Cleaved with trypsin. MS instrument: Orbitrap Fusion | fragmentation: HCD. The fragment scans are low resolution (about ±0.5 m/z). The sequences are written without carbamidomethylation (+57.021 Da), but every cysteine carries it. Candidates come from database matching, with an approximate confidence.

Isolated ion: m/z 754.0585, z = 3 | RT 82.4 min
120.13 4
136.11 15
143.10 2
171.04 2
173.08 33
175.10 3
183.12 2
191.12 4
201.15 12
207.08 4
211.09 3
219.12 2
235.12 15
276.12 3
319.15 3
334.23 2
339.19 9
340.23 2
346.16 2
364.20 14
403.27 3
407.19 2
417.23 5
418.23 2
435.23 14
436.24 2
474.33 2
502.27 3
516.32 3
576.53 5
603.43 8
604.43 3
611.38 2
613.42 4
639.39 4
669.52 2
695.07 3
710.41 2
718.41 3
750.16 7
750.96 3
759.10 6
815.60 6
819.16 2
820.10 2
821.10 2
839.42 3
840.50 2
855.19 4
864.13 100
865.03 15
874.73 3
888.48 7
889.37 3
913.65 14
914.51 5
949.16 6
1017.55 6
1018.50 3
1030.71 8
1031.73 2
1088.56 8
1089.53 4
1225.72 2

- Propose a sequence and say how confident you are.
  SIYAVPLQYHAEGLDSEVLR
Probability correct: 0.99

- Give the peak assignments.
  175.10	y1
603.43	y5
718.41	y6
888.48	y8
1088.56	y10
695.07	y12(2+)
759.10	y13(2+)
815.60	y14(2+)
864.13	y15(2+)
913.65	y16(2+)
949.16	y17(2+)
1030.71	y18(2+)
201.15	b2
364.20	b3
435.23	b4
183.12	b2-18
346.16	b3-18
417.23	b4-18
173.08	a2
136.11	imm(Y)
418.23	b4-18+i
436.24	b4+i
604.43	y5+i
889.37	y8+i
1089.53	y10+i

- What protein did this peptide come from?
  CTP synthase (pyrG, A0ABU5LPQ6, Sphingomonas sanguinis), residues 247 to 266.

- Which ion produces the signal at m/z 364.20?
  You are looking at b3 at m/z 364.20, which corresponds to the first 3 residues (SIY), charge 1+.